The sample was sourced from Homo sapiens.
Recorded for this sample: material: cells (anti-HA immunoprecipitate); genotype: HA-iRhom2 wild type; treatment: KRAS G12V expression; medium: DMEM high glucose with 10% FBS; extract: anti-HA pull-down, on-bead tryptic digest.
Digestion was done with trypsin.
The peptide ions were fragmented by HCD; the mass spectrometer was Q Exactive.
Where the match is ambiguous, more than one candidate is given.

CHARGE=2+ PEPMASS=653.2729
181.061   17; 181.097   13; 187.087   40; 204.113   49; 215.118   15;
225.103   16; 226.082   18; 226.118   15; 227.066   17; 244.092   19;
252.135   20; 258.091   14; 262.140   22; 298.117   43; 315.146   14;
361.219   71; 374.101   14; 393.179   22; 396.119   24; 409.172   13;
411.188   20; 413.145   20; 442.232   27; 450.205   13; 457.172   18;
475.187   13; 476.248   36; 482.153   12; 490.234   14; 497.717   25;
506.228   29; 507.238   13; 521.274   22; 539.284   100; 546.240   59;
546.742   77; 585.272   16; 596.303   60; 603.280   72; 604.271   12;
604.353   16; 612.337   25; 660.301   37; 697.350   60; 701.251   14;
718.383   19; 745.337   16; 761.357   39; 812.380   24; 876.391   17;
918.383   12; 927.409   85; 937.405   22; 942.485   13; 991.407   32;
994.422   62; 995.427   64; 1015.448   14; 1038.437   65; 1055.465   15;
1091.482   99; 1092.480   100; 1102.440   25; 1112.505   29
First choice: WQDDTGPPM[Oxidation]DK, high
Modified residues: oxidation on M9; Chemical formula: C55H80N14O21S; Error: -2.3 ppm; Matched intensity: 37%; Bond coverage: 8 of 10; Source protein: Inactive rhomboid protein 2 (RHBDF2, Q6PJF5); Position in protein: 526-536; Residues whose order the peaks leave open: W1-Q2, D10-K11
Explained peaks: y2 = 262.140 | b2-NH3 = 298.117 | b2 = 315.146 | y3 = 409.172 | b3-NH3 = 413.145 | y4-CH4SO = 442.232 | y4 = 506.228 | y5-CH4SO = 539.284 | y5-H2O = 585.272 | y6-CH4SO = 596.303 | y5 = 603.280 | y6 = 660.301 | y7-CH4SO = 697.350 | y7 = 761.357 | y8-CH4SO = 812.380 | y8 = 876.391 | y9-CH4SO = 927.409 | y9 = 991.407 | y10-CH4SO = 1055.465 | y10-NH3 = 1102.440